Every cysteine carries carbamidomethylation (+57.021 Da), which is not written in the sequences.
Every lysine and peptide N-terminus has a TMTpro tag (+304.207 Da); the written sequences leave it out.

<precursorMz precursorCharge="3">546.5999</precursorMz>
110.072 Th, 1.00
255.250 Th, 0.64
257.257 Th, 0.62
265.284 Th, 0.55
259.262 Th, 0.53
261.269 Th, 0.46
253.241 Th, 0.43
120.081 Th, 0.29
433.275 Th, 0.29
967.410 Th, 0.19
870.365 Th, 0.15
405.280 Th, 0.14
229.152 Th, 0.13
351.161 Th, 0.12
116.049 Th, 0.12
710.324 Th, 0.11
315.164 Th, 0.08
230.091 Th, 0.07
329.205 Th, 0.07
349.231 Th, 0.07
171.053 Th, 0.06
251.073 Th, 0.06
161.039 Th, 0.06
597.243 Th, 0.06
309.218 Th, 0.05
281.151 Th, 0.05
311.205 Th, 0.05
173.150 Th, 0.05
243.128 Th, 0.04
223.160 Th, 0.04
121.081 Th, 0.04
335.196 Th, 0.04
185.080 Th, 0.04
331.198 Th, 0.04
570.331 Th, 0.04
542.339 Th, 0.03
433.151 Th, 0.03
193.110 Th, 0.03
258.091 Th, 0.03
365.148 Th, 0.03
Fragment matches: 597.24 -> y4+, 710.32 -> y5+ +L, 870.37 -> y6+ +C, 967.41 -> y7+ +P, 433.28 -> b1+ +Q, 570.33 -> b2+ +H, 433.15 -> y3-NH3+, 405.28 -> a1+, 542.34 -> a2+, 110.07 -> imm H, 120.08 -> imm F
Top hit: QHTPCLFCDR [0.99]
Chemical formula: C63[13C]7H109N19[15N]2O20S2
Precursor mass error: +0.2 ppm
Bond coverage: 6 of 9
Precursor neutral mass: 1636.778 Da
Order not fixed by the main ion series: F7-R10

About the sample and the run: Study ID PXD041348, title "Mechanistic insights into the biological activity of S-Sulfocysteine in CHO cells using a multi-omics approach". Sample species: Cricetulus griseus. Recorded for this sample: run type: fraction series; strain: CHO-K1 GS; material: cells; extract: tryptic peptides, high pH reversed-phase fraction; fraction: fraction 3. The proteins had been digested by trypsin. The instrument in this experiment was timsTOF Pro.